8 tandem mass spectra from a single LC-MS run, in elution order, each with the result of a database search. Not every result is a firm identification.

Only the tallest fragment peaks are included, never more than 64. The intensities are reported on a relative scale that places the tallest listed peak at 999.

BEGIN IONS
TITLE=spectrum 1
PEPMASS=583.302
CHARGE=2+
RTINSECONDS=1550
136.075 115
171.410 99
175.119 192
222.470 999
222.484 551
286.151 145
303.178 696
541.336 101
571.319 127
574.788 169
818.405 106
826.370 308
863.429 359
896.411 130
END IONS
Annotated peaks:
136.075 → imm. Y
175.119 → y1
286.151 → y2-NH3
303.178 → y2
571.319 → b5
574.788 → precursor-NH3++
863.429 → b7
896.411 → y7
Proposed peptide: RLATEYEQR
Confidence: 0.90
Formula: C49H80N16O17; Theoretical neutral mass: 1164.5887 Da; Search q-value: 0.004; Source protein: Eukaryotic translation initiation factor 3 subunit A (KK1_010021, A0A151TUQ6)

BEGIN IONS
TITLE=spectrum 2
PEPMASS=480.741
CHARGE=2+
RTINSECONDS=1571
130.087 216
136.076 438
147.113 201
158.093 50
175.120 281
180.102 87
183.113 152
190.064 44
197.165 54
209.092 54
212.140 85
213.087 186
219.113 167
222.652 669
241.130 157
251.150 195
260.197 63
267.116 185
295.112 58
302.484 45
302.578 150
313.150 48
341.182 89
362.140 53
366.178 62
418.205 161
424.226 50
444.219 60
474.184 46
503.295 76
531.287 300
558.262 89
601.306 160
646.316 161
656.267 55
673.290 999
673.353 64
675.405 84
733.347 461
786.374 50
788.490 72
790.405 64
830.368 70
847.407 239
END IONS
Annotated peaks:
158.093 → y1-NH3
175.120 → y1
418.205 → y3
531.287 → y4
646.316 → y5
733.347 → y6
786.374 → b7
830.368 → y7-NH3
Proposed peptide: LNSDIQDR
Confidence: 0.98
Formula: C38H65N13O16; Theoretical neutral mass: 959.4672 Da; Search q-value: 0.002; Source protein: Ras-related protein RHN1 (KK1_038928, A0A151RB54)

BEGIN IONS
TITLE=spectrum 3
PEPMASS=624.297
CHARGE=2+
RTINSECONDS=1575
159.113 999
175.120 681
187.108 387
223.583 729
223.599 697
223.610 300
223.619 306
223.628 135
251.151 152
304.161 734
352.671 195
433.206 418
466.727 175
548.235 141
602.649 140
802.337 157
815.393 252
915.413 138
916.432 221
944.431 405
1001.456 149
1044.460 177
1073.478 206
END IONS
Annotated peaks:
159.113 → a2
175.120 → y1
187.108 → b2
304.161 → y2
352.671 → y5++
433.206 → y3
466.727 → y7++
548.235 → y4
802.337 → y6-NH3
815.393 → b7
915.413 → y7-NH3
944.431 → b8
1044.460 → y8-NH3
1073.478 → b9
Proposed peptide: SVEIDRDEER
Confidence: 0.98
Formula: C49H82N16O22; Theoretical neutral mass: 1246.5790 Da; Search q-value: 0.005; Source protein: Uncharacterized protein (KK1_041754, A0A151R3M5)

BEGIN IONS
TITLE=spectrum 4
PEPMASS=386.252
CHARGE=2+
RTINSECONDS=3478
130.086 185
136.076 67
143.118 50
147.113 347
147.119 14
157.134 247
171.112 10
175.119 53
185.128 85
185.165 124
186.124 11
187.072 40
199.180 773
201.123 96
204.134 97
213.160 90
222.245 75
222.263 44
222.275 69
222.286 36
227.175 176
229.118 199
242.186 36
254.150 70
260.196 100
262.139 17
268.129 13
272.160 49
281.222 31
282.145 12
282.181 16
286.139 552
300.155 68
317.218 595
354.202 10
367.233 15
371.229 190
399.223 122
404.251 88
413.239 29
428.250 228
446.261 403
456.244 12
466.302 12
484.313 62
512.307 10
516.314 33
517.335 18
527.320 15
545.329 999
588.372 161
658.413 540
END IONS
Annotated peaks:
130.086 → y1-NH3
143.118 → int GL-CO
147.113 → y1
171.112 → int GL
185.165 → int LV-CO
187.072 → int EG
199.180 → a2
201.123 → int VE-CO
213.160 → int LV
227.175 → b2
229.118 → int VE
242.186 → y2-H2O
260.196 → y2
268.129 → int VEG-H2O
282.145 → int EGL-H2O
286.139 → int VEG
300.155 → int EGL
317.218 → y3
399.223 → int LVEG
428.250 → y4-H2O
446.261 → y4
484.313 → a5
512.307 → b5
527.320 → y5-H2O
545.329 → y5
658.413 → y6
Proposed peptide: ILVEGLK
Confidence: 0.60
Runners-up: IIVEGLK (0.25); LLVEGLK (0.10)
The I/L forms fit the peaks equally well.

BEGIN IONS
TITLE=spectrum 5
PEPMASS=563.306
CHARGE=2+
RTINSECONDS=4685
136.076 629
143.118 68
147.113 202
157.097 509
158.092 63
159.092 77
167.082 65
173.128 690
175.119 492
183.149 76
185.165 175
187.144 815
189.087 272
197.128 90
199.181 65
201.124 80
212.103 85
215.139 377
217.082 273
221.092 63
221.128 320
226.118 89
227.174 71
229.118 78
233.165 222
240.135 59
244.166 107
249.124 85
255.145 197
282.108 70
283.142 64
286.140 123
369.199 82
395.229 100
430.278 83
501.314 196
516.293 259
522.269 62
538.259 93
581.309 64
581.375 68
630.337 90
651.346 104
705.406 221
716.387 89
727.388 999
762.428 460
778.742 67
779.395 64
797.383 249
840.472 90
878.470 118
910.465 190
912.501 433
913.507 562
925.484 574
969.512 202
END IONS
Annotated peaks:
157.097 → b2
158.092 → y1-NH3
175.119 → y1
255.145 → y2-NH3
286.140 → b3
516.293 → y4
630.337 → y5
727.388 → y6
840.472 → y7
969.512 → y8
Proposed peptide: GVELPNPFPR
Confidence: 0.95
Formula: C52H80N14O14; Theoretical neutral mass: 1124.5978 Da; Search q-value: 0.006; Source protein: Aspartyl-tRNA synthetase (KK1_016047, A0A151T3C0)

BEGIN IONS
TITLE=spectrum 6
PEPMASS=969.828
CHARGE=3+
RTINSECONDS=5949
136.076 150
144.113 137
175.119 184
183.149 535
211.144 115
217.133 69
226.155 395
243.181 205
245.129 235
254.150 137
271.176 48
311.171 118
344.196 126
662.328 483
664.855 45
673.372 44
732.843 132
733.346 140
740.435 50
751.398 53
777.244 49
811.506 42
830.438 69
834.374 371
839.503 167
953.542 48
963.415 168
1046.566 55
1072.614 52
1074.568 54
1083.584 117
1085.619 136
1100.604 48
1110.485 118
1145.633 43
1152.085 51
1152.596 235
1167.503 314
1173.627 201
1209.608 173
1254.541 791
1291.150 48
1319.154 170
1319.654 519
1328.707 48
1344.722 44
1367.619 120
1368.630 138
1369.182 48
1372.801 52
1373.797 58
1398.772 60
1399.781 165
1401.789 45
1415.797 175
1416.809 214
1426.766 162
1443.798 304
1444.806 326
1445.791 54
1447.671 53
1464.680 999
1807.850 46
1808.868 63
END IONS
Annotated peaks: nothing assigned
Proposed peptide: unidentified

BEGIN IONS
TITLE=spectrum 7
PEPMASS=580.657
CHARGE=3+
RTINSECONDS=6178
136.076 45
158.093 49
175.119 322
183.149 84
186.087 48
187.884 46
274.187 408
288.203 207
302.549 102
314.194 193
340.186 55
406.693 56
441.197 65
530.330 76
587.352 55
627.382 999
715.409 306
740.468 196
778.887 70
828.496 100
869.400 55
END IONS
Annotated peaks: nothing assigned
Proposed peptide: not identified

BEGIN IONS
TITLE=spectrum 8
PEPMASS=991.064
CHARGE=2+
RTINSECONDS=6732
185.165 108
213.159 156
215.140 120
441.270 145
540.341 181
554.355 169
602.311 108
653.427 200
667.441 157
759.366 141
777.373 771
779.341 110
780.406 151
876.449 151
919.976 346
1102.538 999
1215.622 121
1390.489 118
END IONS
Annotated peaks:
653.427 → b6
1102.538 → y11
1215.622 → y12
Proposed peptide: RGLGIRLLPATEQDAATAK
Confidence: 0.60

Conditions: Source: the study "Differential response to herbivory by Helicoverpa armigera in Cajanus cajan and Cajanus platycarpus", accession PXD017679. The sample analysed here came from Cajanus cajan. Recorded for this sample: material: leaf. Proteolysis: trypsin. Spectra from Q Exactive HF.